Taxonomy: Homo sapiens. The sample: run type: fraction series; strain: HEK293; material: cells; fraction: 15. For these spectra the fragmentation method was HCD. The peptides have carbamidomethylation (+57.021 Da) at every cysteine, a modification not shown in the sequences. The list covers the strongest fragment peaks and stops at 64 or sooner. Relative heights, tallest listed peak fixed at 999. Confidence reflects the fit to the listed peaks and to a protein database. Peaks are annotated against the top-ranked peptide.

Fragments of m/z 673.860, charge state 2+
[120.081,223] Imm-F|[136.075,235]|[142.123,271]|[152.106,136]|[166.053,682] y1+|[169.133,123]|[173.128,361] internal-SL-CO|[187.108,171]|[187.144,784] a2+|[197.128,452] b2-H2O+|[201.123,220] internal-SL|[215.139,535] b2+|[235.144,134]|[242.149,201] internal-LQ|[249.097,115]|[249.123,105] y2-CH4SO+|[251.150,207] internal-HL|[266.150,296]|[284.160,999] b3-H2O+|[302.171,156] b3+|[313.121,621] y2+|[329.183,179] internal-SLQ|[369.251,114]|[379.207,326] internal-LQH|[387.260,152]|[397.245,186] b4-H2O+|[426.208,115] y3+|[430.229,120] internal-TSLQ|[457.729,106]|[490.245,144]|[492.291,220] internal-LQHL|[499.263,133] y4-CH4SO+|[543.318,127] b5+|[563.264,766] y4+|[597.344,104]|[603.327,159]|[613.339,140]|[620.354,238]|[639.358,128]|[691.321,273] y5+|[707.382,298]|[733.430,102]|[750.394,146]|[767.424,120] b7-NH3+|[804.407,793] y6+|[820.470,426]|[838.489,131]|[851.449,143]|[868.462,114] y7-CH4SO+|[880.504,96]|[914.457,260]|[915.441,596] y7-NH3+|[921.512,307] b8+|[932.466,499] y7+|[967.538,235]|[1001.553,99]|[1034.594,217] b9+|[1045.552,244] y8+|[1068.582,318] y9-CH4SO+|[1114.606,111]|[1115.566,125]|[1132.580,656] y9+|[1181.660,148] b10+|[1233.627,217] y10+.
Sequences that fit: {"LTSLQLQHLFM(+15.99)": "firm"}
Mods: oxidation on M11 | Chemical formula: C61H99N15O17S | Explained intensity: 71% | Neutral mass: 1345.705 Da | Residues the ladder does not order: none